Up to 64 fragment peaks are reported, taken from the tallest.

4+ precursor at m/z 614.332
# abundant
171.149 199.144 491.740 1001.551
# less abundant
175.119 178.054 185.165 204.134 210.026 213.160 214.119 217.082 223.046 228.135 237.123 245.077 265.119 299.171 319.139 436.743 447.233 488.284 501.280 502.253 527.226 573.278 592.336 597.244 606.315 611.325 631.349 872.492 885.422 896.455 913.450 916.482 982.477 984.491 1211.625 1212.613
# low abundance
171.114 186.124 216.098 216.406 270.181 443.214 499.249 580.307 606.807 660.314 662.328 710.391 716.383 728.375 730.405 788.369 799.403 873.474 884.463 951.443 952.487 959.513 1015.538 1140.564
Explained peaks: nothing assigned
Candidate peptides: unknown
Neutral mass: 2453.299 Da

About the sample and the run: In terms of species, the sample is from Homo sapiens. The enzyme used for digestion was trypsin. MS/MS acquired on Q Exactive HF.